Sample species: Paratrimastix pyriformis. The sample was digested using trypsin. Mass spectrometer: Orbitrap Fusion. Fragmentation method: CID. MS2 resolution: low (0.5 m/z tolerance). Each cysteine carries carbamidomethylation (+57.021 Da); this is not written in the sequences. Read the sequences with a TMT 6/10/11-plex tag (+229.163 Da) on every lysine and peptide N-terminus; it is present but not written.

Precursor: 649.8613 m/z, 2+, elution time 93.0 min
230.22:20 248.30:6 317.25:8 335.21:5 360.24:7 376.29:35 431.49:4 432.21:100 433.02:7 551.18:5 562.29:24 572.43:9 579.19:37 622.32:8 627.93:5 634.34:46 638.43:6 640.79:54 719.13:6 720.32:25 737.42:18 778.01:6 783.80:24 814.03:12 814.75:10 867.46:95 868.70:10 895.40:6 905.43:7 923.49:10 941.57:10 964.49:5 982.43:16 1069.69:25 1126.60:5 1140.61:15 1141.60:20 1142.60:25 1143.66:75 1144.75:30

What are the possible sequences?
SDFASWK
Confidence: near certain

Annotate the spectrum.
317.25 b1, 376.29 y1, 432.21 b2, 433.02 b2 M+1, 551.18 a3, 562.29 y2, 579.19 b3, 622.32 a4, 640.79 parent-H2O 2+, 719.13 b5-H2O, 720.32 y4, 737.42 b5, 867.46 y5, 895.40 a6, 905.43 b6-H2O, 923.49 b6, 964.49 y6-H2O, 982.43 y6

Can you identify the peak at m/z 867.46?
The peak at m/z 867.46 comes from y5, that is, the last 5 residues (FASWK), charge 1+.

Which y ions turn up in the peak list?
y1, y2, y4, y5 and y6.